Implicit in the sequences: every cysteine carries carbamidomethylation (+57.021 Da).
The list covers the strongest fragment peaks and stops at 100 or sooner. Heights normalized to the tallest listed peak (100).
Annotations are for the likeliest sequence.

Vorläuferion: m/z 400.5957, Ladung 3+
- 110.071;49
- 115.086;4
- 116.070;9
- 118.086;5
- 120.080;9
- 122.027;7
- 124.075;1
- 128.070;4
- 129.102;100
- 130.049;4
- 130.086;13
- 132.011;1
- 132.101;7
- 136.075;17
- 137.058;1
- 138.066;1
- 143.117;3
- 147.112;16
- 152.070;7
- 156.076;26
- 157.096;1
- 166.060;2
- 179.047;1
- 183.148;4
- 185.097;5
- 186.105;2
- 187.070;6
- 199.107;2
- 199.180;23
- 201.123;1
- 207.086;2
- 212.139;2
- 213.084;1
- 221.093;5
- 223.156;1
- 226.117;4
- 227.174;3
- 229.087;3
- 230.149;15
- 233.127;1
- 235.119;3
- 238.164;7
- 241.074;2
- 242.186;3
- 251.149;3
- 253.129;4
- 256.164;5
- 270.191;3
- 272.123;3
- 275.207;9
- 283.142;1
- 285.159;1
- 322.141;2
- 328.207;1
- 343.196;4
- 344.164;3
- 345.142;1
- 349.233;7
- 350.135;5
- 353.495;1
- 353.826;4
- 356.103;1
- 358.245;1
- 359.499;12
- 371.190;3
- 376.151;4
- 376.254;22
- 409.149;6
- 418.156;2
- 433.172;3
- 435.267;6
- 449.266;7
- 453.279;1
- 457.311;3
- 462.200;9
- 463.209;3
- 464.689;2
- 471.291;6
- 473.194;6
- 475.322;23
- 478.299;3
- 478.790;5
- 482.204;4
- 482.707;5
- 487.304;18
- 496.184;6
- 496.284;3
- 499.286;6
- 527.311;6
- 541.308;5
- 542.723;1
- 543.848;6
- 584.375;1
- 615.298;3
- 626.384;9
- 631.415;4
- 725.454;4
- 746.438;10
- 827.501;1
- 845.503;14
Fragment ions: 147.112 -> y1, 275.207 -> y2, 376.254 -> y3, 475.322 -> y4, 238.164 -> y4(2+), 631.415 -> y6, 746.438 -> y7, 845.503 -> y8, 487.304 -> y9(2+), 543.848 -> y10(2+), 227.174 -> b2, 626.384 -> b6, 725.454 -> b7, 129.102 -> y1-H2O, 130.086 -> y1-NH3, 358.245 -> y3-H2O, 457.311 -> y4-H2O, 827.501 -> y8-H2O, 478.299 -> y9-H2O(2+), 478.790 -> y9-NH3(2+), 199.180 -> a2, 256.164 -> internal GVV, 272.123 -> internal VDG, 343.196 -> internal KVD, 371.190 -> internal VDGV
Peptide call: LIKVDGVVTKK - confident, 99%
Error: +0.3 ppm
Protein match: Klotho (KL, Q9UEF7)
Organism: Homo sapiens
Neutral mass: 1198.765 Da
Residues whose order the peaks leave open: none

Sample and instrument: Derived from Homo sapiens. The spectra were recorded with HCD fragmentation.